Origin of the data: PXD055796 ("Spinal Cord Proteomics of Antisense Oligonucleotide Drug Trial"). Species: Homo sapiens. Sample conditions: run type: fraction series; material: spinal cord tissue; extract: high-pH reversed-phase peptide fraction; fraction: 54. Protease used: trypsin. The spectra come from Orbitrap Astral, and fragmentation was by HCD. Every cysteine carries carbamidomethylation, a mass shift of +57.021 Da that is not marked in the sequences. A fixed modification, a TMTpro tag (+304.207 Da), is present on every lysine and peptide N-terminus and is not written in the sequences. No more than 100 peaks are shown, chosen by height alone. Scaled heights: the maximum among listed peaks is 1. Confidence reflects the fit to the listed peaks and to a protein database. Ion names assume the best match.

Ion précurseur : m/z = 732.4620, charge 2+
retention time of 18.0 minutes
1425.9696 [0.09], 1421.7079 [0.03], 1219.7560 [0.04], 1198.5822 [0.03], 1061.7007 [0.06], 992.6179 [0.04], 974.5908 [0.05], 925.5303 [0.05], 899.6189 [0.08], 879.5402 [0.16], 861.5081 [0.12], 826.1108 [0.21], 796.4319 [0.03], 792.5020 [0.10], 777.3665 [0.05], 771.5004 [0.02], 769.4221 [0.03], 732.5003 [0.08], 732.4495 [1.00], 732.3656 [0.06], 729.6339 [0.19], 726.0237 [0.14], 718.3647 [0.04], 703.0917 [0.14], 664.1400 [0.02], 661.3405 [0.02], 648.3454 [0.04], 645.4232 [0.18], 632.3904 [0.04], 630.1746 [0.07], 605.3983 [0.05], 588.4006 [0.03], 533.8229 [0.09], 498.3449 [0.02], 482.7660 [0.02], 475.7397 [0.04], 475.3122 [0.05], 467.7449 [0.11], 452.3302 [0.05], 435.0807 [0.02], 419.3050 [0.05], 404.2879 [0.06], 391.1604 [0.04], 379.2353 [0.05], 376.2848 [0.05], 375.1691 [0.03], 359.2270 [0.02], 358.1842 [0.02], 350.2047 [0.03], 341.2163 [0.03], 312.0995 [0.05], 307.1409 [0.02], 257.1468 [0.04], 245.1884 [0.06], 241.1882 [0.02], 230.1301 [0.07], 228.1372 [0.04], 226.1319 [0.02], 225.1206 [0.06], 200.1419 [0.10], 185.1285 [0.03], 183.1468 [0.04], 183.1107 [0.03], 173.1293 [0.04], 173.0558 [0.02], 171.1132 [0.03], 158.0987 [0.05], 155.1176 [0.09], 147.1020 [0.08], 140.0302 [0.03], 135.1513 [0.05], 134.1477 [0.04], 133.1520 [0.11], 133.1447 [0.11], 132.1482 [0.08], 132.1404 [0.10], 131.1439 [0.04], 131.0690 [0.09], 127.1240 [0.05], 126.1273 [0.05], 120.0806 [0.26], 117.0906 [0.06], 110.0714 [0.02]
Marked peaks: [(245.1884, "y2 +LL"), (359.2270, "y3 +N"), (404.2879, "b1 +V"), (588.4006, "b3 +IA"), (645.4232, "b4 +G"), (792.5020, "b5 +F"), (879.5402, "b6 +S"), (992.6179, "b7 +L"), (1219.7560, "b9 +LN"), (861.5081, "b6-H2O"), (974.5908, "b7-H2O"), (376.2848, "a1"), (120.0806, "immonium F"), (126.1273, "reporter"), (127.1240, "reporter"), (131.1439, "reporter"), (132.1404, "reporter"), (132.1482, "reporter"), (133.1447, "reporter"), (133.1520, "reporter"), (134.1477, "reporter"), (135.1513, "reporter")]
Interpretation: VIAGFSLLNLL
Certainty: 0.99
Mods: only the fixed ones
Chemical formula: C64[13C]7H119N13[15N]2O17
Theoretical neutral mass: 1462.9084 Da
Precursor error: +0.7 ppm
Bond coverage: 8 of 10
From protein: Synaptic vesicle membrane protein VAT-1 homolog-like (VAT1L, Q9HCJ6)
Position in protein: 312-322
Species: Homo sapiens
Neutral mass: 1462.909 Da